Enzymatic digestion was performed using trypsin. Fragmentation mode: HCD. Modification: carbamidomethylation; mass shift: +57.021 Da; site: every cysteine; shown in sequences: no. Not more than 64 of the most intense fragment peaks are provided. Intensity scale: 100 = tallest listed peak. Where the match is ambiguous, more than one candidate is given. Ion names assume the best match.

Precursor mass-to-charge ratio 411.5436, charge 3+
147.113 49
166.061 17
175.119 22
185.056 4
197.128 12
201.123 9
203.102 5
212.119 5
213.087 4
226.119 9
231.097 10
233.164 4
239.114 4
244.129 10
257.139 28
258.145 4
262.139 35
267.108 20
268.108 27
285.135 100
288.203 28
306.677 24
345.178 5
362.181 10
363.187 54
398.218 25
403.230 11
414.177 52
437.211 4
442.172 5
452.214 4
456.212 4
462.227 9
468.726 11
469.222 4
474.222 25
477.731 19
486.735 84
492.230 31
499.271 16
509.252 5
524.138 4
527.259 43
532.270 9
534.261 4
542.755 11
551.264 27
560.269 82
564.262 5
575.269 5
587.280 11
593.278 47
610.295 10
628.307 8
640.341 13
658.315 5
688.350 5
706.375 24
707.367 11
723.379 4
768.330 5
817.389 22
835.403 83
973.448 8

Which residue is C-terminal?
Lysine, i.e. K.

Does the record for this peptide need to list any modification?
Yes. Modification list: deamidation on Q7.

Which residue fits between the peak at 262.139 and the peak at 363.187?
The gap amounts to 101.048; the matching residue is threonine (T) at residue mass 101.048.

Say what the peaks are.
| m/z | ion |
|---|---|
| 147.113 | y(1) |
| 203.102 | TQ[+0.9840]-CO internal |
| 213.087 | TQ[+0.9840]-H2O internal |
| 231.097 | TQ[+0.9840] internal |
| 233.164 | a(2) |
| 239.114 | HE-CO internal |
| 244.129 | y(2)-H2O |
| 257.139 | FH-CO internal |
| 262.139 | y(2) |
| 267.108 | HE internal |
| 285.135 | FH internal |
| 345.178 | y(3)-H2O |
| 363.187 | y(3) |
| 398.218 | b(3) |
| 414.177 | FHE internal |
| 474.222 | y(4)-H2O |
| 477.731 | b(8)-NH3^2+ |
| 486.735 | y(8)^2+ |
| 492.230 | y(4) |
| 509.252 | b(4)-H2O |
| 527.259 | b(4) |
| 551.264 | y(9)-H2O^2+ |
| 560.269 | y(9)^2+ |
| 575.269 | y(5)-H2O |
| 593.278 | y(5) |
| 640.341 | b(5) |
| 688.350 | y(6)-H2O |
| 723.379 | b(6)-H2O |
| 817.389 | y(7)-H2O |
| 835.403 | y(7) |

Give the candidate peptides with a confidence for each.
IFHELTQ[+0.9840]TDK
Conf.: very high

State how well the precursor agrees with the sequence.
The theoretical value, m/z 411.5434, yields a relative error of +0.4 ppm.